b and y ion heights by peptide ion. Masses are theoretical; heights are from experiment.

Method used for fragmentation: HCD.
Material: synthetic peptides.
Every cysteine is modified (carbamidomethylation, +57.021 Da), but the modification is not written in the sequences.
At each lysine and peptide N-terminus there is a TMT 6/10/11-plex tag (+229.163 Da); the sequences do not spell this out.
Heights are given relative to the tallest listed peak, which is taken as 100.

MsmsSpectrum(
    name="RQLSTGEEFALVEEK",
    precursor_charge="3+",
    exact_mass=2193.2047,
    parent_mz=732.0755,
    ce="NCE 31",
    ms2={367.218: (3.00, "y4^2+"), 376.276: (22.00, "y1"), 408.250: (1.00, "b5^2+"), 423.760: (1.00, "y5^2+"), 436.761: (1.00, "b6^2+"), 501.283: (10.00, "b7^2+"), 505.318: (29.00, "y2"), 565.804: (38.99, "b8^2+"), 634.361: (72.02, "y3"), 639.338: (50.00, "b9^2+"), 674.857: (100.00, "b10^2+"), 690.366: (1.00, "y10^2+"), 731.399: (71.00, "b11^2+"), 733.429: (56.01, "y4"), 780.933: (25.00, "b12^2+"), 845.454: (14.00, "b13^2+"), 846.513: (27.00, "y5"), 909.975: (6.00, "b14^2+"), 917.551: (14.00, "y6"), 1001.558: (4.00, "b7"), 1064.619: (5.00, "y7"), 1130.600: (10.00, "b8"), 1193.661: (2.00, "y8"), 1277.669: (5.00, "b9"), 1348.706: (12.00, "b10"), 1461.790: (6.00, "b11")}
)

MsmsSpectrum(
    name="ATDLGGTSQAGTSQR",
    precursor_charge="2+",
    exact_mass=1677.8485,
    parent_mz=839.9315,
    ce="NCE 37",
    ms2={175.119: (21.95, "y1"), 301.207: (29.27, "b1"), 303.178: (4.88, "y2"), 390.210: (4.88, "y3"), 402.255: (12.19, "b2"), 517.282: (100.00, "b3"), 548.279: (7.32, "y5"), 619.316: (9.75, "y6"), 630.366: (17.08, "b4"), 687.387: (12.19, "b5"), 744.409: (9.75, "b6"), 747.374: (4.88, "y7"), 834.406: (7.32, "y8"), 845.457: (12.19, "b7"), 932.489: (9.75, "b8"), 935.454: (4.88, "y9"), 992.476: (9.75, "y10"), 1049.497: (34.16, "y11"), 1060.547: (12.19, "b9"), 1131.584: (9.75, "b10"), 1162.581: (68.31, "y12"), 1188.606: (4.88, "b11"), 1277.608: (14.64, "y13"), 1289.653: (2.44, "b12"), 1376.686: (2.44, "b13"), 1378.656: (21.95, "y14")}
)

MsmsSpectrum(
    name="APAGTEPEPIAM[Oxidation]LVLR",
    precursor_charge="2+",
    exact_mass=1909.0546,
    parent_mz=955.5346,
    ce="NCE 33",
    ms2={175.119: (14.71, "y1"), 301.207: (100.00, "b1"), 398.260: (2.94, "b2"), 469.297: (8.83, "b3"), 500.355: (2.94, "y4"), 526.319: (5.88, "b4"), 627.366: (5.88, "b5"), 756.409: (23.54, "b6"), 805.435: (8.83, "y15^2+"), 928.565: (5.88, "y8"), 982.504: (11.77, "b8"), 1154.660: (8.83, "y10"), 1609.862: (5.88, "y15")}
)

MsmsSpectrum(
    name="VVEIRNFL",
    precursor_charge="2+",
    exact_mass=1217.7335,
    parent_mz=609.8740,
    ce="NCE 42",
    ms2={132.102: (4.00, "y1"), 279.170: (9.00, "y2"), 329.239: (47.00, "b1"), 413.771: (18.99, "b5^2+"), 428.307: (37.99, "b2"), 470.793: (7.00, "b6^2+"), 544.327: (3.00, "b7^2+"), 549.314: (20.00, "y4"), 557.350: (100.00, "b3"), 662.398: (38.99, "y5"), 670.434: (23.00, "b4"), 791.441: (6.00, "y6"), 890.509: (16.00, "y7")}
)

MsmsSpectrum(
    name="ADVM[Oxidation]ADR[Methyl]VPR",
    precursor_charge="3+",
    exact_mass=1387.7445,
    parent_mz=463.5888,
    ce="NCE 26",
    ms2={175.119: (7.00, "y1"), 271.182: (100.00, "y4^2+"), 272.172: (12.00, "y2"), 301.207: (3.00, "b1"), 364.214: (5.00, "y6^2+"), 371.240: (12.00, "y3"), 416.234: (72.02, "b2"), 487.266: (58.01, "y8^2+"), 509.763: (9.00, "b7^2+"), 515.303: (31.01, "b3"), 559.297: (16.00, "b8^2+"), 607.824: (6.00, "b9^2+"), 662.338: (5.00, "b4"), 848.402: (18.01, "b6")}
)

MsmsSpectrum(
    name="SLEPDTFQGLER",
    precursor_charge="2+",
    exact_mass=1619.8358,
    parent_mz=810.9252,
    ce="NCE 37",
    ms2={175.119: (64.01, "y1"), 304.162: (7.00, "y2"), 317.202: (60.01, "b1"), 417.246: (3.00, "y3"), 430.286: (42.99, "b2"), 474.267: (12.00, "y4"), 559.329: (97.02, "b3"), 602.326: (6.00, "y5"), 656.382: (3.00, "b4"), 749.394: (9.00, "y6"), 771.409: (52.98, "b5"), 850.442: (100.00, "y7"), 872.456: (27.00, "b6"), 965.469: (6.00, "y8"), 1019.525: (14.00, "b7"), 1062.521: (83.98, "y9"), 1147.583: (8.00, "b8"), 1191.564: (15.00, "y10"), 1204.605: (11.00, "b9"), 1304.648: (14.00, "y11"), 1317.689: (4.00, "b10"), 1446.731: (10.00, "b11")}
)

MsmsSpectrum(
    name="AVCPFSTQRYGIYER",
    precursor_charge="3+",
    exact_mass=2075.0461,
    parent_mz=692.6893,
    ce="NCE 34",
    ms2={175.119: (100.00, "y1"), 301.207: (28.56, "b1"), 400.276: (35.72, "b2"), 467.225: (7.14, "y3"), 560.306: (78.56, "b3"), 637.330: (21.42, "y5"), 638.837: (14.28, "b9^2+"), 748.880: (21.42, "b11^2+"), 758.881: (14.28, "y12^2+"), 800.394: (21.42, "y6"), 804.428: (14.28, "b5"), 805.422: (28.56, "b12^2+"), 838.896: (14.28, "y13^2+"), 886.953: (14.28, "b13^2+"), 888.430: (14.28, "y14^2+"), 891.460: (7.14, "b6"), 951.474: (28.56, "b14^2+")}
)

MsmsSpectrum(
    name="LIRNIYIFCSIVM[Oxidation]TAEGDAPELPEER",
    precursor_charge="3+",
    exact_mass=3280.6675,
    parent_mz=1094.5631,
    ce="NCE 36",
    ms2={175.119: (33.01, "y1"), 304.162: (22.00, "y2"), 343.254: (12.00, "b1"), 363.745: (4.00, "b4^2+"), 420.287: (3.00, "b5^2+"), 435.222: (4.00, "y7^2+"), 501.819: (9.00, "b6^2+"), 530.257: (47.00, "y4"), 558.361: (12.00, "b7^2+"), 631.895: (23.00, "b8^2+"), 643.341: (30.00, "y5"), 711.910: (40.99, "b9^2+"), 755.426: (93.02, "b10^2+"), 772.384: (6.00, "y6"), 811.968: (47.00, "b11^2+"), 839.566: (4.00, "b5"), 861.502: (42.99, "b12^2+"), 869.436: (54.00, "y7"), 935.020: (16.00, "b13^2+"), 940.473: (100.00, "y8"), 1002.630: (10.00, "b6"), 1055.500: (11.00, "y9"), 1085.584: (7.00, "b16^2+"), 1112.522: (42.99, "y10"), 1115.714: (17.00, "b7"), 1171.608: (5.00, "b18^2+"), 1241.564: (34.01, "y11"), 1262.782: (14.00, "b8"), 1312.602: (27.00, "y12"), 1413.649: (27.00, "y13"), 1509.845: (13.00, "b10"), 1560.685: (5.00, "y14"), 1622.929: (9.00, "b11"), 1721.997: (8.00, "b12")}
)

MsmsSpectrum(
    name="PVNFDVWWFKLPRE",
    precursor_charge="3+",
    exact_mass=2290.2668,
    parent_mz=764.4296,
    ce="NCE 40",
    ms2={401.214: (22.00, "y3"), 426.291: (24.00, "b2"), 514.298: (14.00, "y4"), 540.334: (27.00, "b3"), 602.856: (9.00, "y7^2+"), 687.403: (14.00, "b4"), 695.895: (10.00, "y8^2+"), 745.430: (25.00, "y9^2+"), 802.430: (100.00, "b5"), 871.556: (13.00, "y5"), 901.498: (29.00, "b6"), 946.037: (5.00, "b11^2+"), 1018.625: (22.00, "y6"), 1087.577: (14.00, "b7"), 1204.704: (17.00, "y7"), 1390.783: (10.00, "y8")}
)

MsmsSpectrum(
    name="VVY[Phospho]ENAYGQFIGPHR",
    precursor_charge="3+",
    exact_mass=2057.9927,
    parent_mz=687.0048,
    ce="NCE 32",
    ms2={175.119: (25.00, "y1"), 233.630: (4.00, "y4^2+"), 290.172: (5.00, "y5^2+"), 312.178: (4.00, "y2"), 329.239: (17.00, "b1"), 363.706: (5.00, "y6^2+"), 409.231: (23.00, "y3"), 427.735: (3.00, "y7^2+"), 428.307: (54.98, "b2"), 456.246: (12.00, "y8^2+"), 466.252: (100.00, "y4"), 537.778: (12.00, "y9^2+"), 573.296: (4.00, "y10^2+"), 579.336: (54.98, "y5"), 671.337: (30.00, "b3"), 726.405: (50.98, "y6"), 800.379: (16.00, "b4"), 854.463: (16.00, "y7"), 911.485: (89.99, "y8"), 914.422: (41.99, "b5"), 985.459: (72.02, "b6"), 1074.548: (25.00, "y9"), 1145.585: (4.00, "y10"), 1148.523: (11.00, "b7"), 1205.544: (8.00, "b8"), 1333.603: (4.00, "b9")}
)

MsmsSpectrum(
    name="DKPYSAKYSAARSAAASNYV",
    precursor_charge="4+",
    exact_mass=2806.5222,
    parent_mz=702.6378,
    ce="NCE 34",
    ms2={118.086: (13.00, "y1"), 281.150: (27.00, "y2"), 345.197: (20.00, "b1"), 351.731: (15.00, "b2^2+"), 400.258: (2.00, "b3^2+"), 481.789: (3.00, "b4^2+"), 493.304: (3.00, "b7^3+"), 525.305: (4.00, "b5^2+"), 547.659: (3.00, "b8^3+"), 560.824: (2.00, "b6^2+"), 576.669: (3.00, "b9^3+"), 600.348: (4.00, "b10^3+"), 676.061: (4.00, "b12^3+"), 705.072: (1.00, "b13^3+"), 728.751: (11.00, "b14^3+"), 739.453: (3.00, "b7^2+"), 752.430: (8.00, "b15^3+"), 776.109: (12.00, "b16^3+"), 805.120: (26.00, "b17^3+"), 820.984: (1.00, "b8^2+"), 821.785: (3.00, "y19^3+"), 843.134: (100.00, "b18^3+"), 844.452: (2.00, "y14^2+"), 897.488: (6.00, "b19^3+"), 923.486: (1.00, "y16^2+"), 1049.603: (1.00, "b5"), 1053.545: (3.00, "y18^2+"), 1092.623: (2.00, "b14^2+"), 1128.141: (1.00, "b15^2+"), 1163.660: (1.00, "b16^2+"), 1207.176: (2.00, "b17^2+"), 1264.197: (3.00, "b18^2+")}
)

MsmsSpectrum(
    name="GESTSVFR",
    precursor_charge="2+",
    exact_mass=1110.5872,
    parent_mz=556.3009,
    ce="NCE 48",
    ms2={175.119: (100.00, "y1"), 287.192: (14.00, "b1"), 322.187: (13.00, "y2"), 416.234: (25.00, "b2"), 421.256: (4.00, "y3"), 503.266: (17.00, "b3"), 508.288: (5.00, "y4"), 604.314: (24.00, "b4"), 609.336: (3.00, "y5"), 691.346: (31.01, "b5"), 696.367: (8.00, "y6"), 790.414: (3.00, "b6"), 825.410: (1.00, "y7")}
)

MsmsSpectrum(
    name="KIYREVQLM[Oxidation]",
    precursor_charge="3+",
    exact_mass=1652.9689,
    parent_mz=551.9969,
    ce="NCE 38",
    ms2={166.053: (66.20, "y1"), 279.137: (19.48, "y2"), 294.218: (20.78, "b1^2+"), 350.760: (14.28, "b2^2+"), 432.291: (11.69, "b3^2+"), 506.264: (3.90, "y4"), 510.342: (14.28, "b4^2+"), 574.863: (19.48, "b5^2+"), 587.428: (5.20, "b1"), 624.397: (38.97, "b6^2+"), 688.427: (100.00, "b7^2+"), 744.969: (7.79, "b8^2+")}
)

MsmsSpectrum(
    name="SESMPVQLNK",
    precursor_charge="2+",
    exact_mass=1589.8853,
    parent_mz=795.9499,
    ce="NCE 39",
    ms2={317.202: (28.00, "b1"), 376.276: (45.00, "y1"), 446.245: (52.98, "b2"), 464.295: (2.00, "y6^2+"), 490.319: (47.00, "y2"), 533.277: (100.00, "b3"), 603.403: (37.99, "y3"), 664.317: (81.98, "b4"), 731.461: (28.00, "y4"), 761.370: (14.00, "b5"), 830.530: (6.00, "y5"), 860.439: (25.00, "b6"), 927.582: (52.98, "y6"), 988.497: (23.00, "b7"), 1058.623: (7.00, "y7"), 1101.581: (7.00, "b8"), 1145.655: (8.00, "y8"), 1215.624: (5.00, "b9"), 1274.698: (3.00, "y9")}
)